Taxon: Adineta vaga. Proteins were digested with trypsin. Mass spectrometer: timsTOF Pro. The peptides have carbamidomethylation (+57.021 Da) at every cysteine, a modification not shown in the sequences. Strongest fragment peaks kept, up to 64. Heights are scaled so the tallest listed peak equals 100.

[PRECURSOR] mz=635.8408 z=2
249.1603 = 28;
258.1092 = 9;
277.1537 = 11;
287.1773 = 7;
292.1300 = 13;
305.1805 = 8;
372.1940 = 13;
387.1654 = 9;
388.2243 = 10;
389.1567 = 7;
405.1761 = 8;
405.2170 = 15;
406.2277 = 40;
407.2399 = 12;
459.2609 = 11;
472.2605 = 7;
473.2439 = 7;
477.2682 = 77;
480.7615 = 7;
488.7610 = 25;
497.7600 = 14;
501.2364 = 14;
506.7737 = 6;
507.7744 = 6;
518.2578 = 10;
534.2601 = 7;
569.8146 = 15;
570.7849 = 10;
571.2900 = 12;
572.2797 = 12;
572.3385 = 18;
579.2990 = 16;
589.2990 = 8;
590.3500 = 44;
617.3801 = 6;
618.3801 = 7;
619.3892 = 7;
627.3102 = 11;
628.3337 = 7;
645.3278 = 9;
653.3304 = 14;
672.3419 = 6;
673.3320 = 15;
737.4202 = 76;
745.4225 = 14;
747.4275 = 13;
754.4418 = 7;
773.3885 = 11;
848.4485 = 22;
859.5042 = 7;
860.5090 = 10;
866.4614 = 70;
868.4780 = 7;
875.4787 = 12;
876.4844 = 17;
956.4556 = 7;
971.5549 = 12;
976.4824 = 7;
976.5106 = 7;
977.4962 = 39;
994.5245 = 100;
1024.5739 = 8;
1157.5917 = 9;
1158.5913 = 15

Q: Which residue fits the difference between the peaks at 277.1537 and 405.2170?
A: Gap of 128.0633 observed, consistent with residue mass 128.0586 for glutamine (Q).

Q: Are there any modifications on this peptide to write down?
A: None.

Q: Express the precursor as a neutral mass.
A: It is 1269.667 Da, since (m/z − 1.00728) × 2 gives that value.

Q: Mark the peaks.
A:
249.1603 a2
258.1092 int QE
277.1537 b2
292.1300 int YQ
305.1805 y3
387.1654 int QEF-H2O
388.2243 y4-H2O
405.1761 int QEF
405.2170 b3
406.2277 y4
459.2609 y5-H2O
477.2682 y5
488.7610 y9-H2O^2+
497.7600 y9^2+
518.2578 int QEFI
534.2601 b4
570.7849 y10-NH3^2+
571.2900 y10-NH3^2+ isotope
572.3385 y6-H2O
579.2990 y10^2+
590.3500 y6
737.4202 y7
848.4485 y8-H2O
866.4614 y8
976.5106 y9-H2O
977.4962 y9-NH3
994.5245 y9
1157.5917 y10

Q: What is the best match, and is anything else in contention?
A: LYQEFIATTGK
Reliability: 0.99

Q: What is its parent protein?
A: EF-hand domain-containing protein (JYZ213_LOCUS265, A0A813MFY4, Adineta steineri), residues 32 to 42; number of other genes with the same peptide: 4.

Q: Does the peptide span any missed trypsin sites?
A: There are none.

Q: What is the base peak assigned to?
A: m/z 994.5245: y9, the last 9 residues (QEFIATTGK), charge 1+.